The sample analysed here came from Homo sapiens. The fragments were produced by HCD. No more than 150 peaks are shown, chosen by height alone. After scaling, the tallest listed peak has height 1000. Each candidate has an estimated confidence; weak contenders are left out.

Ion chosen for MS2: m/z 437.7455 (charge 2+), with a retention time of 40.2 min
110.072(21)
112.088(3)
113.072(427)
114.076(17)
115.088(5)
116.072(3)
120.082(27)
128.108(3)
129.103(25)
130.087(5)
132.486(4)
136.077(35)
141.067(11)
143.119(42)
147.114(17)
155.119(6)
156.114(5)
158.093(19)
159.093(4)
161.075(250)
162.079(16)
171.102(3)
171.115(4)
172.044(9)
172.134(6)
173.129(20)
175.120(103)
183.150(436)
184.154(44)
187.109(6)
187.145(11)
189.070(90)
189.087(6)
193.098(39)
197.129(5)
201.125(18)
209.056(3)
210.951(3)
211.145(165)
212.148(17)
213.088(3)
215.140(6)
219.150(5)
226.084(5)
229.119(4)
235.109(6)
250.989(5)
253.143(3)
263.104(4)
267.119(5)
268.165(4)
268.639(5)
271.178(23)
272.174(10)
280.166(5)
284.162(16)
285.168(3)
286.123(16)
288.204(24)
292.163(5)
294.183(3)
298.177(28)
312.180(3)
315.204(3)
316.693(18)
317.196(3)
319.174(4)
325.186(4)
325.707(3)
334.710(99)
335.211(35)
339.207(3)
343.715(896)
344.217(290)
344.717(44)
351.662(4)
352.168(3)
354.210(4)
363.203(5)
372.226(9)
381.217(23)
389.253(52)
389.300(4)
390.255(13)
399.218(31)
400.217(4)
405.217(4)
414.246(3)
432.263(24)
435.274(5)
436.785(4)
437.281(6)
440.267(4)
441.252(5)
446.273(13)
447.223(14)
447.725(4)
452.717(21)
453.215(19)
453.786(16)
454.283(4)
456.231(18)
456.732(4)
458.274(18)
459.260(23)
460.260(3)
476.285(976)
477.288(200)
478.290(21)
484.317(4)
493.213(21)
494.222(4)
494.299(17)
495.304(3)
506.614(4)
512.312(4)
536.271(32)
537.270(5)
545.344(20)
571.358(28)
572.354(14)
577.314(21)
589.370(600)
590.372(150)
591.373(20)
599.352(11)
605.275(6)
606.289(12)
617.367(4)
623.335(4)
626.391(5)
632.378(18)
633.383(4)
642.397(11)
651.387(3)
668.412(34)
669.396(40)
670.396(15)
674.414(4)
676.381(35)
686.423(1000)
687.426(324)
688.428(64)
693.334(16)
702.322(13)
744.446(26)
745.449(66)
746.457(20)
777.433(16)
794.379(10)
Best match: GMPLSTIR (confidence 99%)
Molecular formula: C37H67N11O11S
Calculated monoisotopic mass: 873.4742 Da
Intensity explained: 80%
Protein: Cyclin-dependent kinase 6 (CDK6, Q00534)
Organism: Homo sapiens
Ion assignments: immonium R-NH3 112.088, y1-NH3+ 158.093, a2+ 161.075, a2+ M+1 162.079, int(LS-CO) 173.129, y1+ 175.120, int(PL-CO) 183.150, int(PL-CO) M+1 184.154, int(TI-CO) 187.145, b2+ 189.070, int(ST) 189.087, int(TI-H2O) 197.129, int(LS) 201.125, int(PL) 211.145, int(PL) M+1 212.148, int(TI) 215.140, y2-NH3+ 271.178, int(PLS-H2O) 280.166, b3+ 286.123, y2+ 288.204, int(PLS) 298.177, y6-H2O++ 334.710, y6-H2O++ M+1 335.211, y6++ 343.715, y6++ M+1 344.217, y6++ M+2 344.717, y3-NH3+ 372.226, y3+ 389.253, y3+ M+1 390.255, y4-H2O+ 458.274, y4-NH3+ 459.260, y4-NH3+ M+1 460.260, y4+ 476.285, y4+ M+1 477.288, y4+ M+2 478.290, int(PLSTI) 512.312, y5-H2O+ 571.358, y5+ 589.370, y5+ M+1 590.372, y5+ M+2 591.373, y6-H2O+ 668.412, y6-NH3+ 669.396, y6-NH3+ M+1 670.396, y6+ 686.423, y6+ M+1 687.426, y6+ M+2 688.428